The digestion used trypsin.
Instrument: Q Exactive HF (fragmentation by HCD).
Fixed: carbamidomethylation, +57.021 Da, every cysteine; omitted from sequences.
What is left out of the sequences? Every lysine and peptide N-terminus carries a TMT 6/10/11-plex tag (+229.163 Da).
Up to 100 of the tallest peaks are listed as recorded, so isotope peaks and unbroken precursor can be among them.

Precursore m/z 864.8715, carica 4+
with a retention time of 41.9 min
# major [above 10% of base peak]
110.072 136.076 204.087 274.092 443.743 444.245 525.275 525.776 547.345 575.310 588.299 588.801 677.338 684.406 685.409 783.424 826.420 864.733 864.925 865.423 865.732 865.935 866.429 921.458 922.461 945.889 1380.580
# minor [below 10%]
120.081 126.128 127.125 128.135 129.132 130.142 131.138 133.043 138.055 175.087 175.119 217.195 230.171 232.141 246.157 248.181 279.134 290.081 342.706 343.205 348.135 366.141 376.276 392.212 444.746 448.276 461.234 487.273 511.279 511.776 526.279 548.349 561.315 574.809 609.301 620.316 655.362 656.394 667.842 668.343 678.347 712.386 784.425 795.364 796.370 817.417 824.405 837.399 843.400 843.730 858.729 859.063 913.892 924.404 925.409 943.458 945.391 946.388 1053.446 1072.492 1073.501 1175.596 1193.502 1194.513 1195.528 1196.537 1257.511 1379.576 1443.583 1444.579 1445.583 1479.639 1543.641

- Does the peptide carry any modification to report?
  No, nothing to report.

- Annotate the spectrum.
  120.081,imm. F
126.128,reporter ion
127.125,reporter ion
128.135,reporter ion
129.132,reporter ion
130.142,reporter ion
131.138,reporter ion
133.043,imm. C(cam)
136.076,imm. Y
175.119,y1
230.171,whole tag
232.141,y2
461.234,y8++
487.273,b2
620.316,y5
655.362,b4
677.338,y6
678.347,y6 13C
712.386,b5
783.424,b6
784.425,b6 13C
824.405,y7
921.458,y8
922.461,y8 13C
943.458,b7
1072.492,b8
1073.501,b8 13C
1195.528,y11
1196.537,y11 13C
1257.511,y22++

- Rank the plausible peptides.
  EQPAGACEYSFCEDESATGGCPFGPYQGR (confident, 99%)

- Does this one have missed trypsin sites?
  It has none.

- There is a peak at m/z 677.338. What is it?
  Identity of m/z 677.338: y6 - the last 6 residues (GPYQGR), charge 1+.

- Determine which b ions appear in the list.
  b2, b4, b5, b6, b7 and b8.

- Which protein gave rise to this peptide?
  Patatin-like phospholipase domain containing 6 (Pnpla6, M0R715), residues 456 to 484.